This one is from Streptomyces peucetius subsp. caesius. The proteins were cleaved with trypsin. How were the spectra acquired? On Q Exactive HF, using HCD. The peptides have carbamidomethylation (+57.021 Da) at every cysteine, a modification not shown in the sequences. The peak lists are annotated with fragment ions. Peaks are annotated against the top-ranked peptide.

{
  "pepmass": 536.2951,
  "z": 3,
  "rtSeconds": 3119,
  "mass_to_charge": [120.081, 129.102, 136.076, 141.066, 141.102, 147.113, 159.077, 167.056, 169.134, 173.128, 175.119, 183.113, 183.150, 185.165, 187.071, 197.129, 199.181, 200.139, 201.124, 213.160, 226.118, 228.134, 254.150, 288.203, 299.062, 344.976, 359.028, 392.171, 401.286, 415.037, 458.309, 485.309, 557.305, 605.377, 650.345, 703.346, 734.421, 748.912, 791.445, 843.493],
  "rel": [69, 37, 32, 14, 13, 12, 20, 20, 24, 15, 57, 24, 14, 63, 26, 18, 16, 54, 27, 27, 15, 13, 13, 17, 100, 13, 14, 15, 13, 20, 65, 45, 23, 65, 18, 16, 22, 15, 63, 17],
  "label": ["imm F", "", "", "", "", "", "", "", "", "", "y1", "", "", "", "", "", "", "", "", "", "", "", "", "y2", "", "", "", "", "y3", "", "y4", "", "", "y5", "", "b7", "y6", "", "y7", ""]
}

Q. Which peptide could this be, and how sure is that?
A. MKGTVGELGEFGLIR, 99%